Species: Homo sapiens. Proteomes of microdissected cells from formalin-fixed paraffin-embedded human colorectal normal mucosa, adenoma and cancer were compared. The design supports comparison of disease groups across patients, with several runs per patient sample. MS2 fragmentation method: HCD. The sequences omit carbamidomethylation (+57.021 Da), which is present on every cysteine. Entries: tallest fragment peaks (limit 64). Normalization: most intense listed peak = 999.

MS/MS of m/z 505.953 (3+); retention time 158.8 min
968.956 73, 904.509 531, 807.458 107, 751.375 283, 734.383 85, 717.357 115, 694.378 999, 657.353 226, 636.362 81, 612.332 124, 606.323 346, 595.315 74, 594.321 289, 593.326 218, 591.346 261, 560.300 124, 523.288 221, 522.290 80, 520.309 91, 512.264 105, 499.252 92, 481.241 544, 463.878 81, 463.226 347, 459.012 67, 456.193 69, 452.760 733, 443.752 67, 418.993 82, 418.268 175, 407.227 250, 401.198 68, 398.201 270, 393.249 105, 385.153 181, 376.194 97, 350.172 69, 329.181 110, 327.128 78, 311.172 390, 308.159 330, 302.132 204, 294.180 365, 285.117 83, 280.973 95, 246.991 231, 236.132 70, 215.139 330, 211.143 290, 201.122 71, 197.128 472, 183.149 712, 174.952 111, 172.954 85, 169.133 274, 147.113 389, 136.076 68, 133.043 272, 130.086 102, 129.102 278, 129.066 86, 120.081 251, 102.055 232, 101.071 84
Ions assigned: 147.11 [y1 +K], 294.18 [y2 +F], 393.25 [y3 +V], 522.29 [y4 +E], 593.33 [y5 +A], 694.38 [y6 +T], 807.46 [y7 +I], 904.51 [y8 +P], 452.76 [y8++], 197.13 [b2 +PV], 311.17 [b3 +N], 398.20 [b4 +S], 499.25 [b5 +T], 612.33 [b6 +I], 129.10 [y1-H2O], 130.09 [y1-NH3], 443.75 [y8-H2O++], 481.24 [b5-H2O], 594.32 [b6-H2O], 595.32 [b6-NH3], 169.13 [a2], 183.15 [IP-CO internal], 211.14 [IP internal], 215.14 [TI internal], 302.13 [TAE internal], 102.06 [immonium E], 120.08 [immonium F]
Rank 1: PVNSTIPITAEVFK
Est. probability: 0.99
Molecular formula: C70H114N16O21 | Backbone bonds with an ion: 12 of 13 | Source protein: Malate dehydrogenase, mitochondrial (MDH2, P40926) | Neutral mass: 1514.837 Da